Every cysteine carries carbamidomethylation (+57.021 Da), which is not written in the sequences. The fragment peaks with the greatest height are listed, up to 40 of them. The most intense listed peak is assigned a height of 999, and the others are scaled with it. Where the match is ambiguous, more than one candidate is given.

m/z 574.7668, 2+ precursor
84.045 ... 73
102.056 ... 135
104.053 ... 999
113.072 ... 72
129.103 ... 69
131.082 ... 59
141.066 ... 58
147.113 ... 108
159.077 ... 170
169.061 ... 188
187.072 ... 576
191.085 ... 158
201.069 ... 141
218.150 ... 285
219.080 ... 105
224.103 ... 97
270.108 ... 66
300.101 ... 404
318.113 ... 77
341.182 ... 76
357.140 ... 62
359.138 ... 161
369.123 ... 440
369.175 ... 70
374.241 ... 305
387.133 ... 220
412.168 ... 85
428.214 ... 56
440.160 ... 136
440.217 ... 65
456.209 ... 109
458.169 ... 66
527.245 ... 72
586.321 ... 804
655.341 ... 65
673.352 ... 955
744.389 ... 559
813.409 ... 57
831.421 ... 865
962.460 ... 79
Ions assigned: 84.045 (immonium E-H2O), 102.056 (a1), 104.053 (immonium M), 129.103 (y1-H2O), 147.113 (y1), 159.077 (a2), 169.061 (b2-H2O), 187.072 (b2), 191.085 (internal-MS-CO), 201.069 (internal-MS-H2O), 218.150 (y2), 219.080 (internal-MS), 270.108 (internal-PDG), 300.101 (b3-H2O), 318.113 (b3), 357.140 (internal-SPDG), 369.175 (internal-PDGV), 374.241 (y4), 387.133 (b4-H2O), 440.217 (internal-PDGVA), 458.169 (b5-H2O), 586.321 (y6), 655.341 (y7-H2O), 673.352 (y7), 744.389 (y8), 813.409 (y9-H2O), 831.421 (y9), 962.460 (y10)
Suggested sequence: EGMSASPDGVAK (confident, 99%)
Modifications: none
Chemical formula: C46H77N13O19S
Calculated mass: 1147.5179 Da
Mass error: +1.0 ppm
Share of listed intensity explained: 84%
Cleavages seen: 8 of 11
Taxon: Photorhabdus laumondii
Neutral mass: 1147.519 Da
Residues whose order the peaks leave open: E1-G2, P7-D8, G9-V10

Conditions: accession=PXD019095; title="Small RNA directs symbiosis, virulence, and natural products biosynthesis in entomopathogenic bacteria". Sample source (organism): Photorhabdus laumondii. Proteins were digested with trypsin. Instrument = Q Exactive.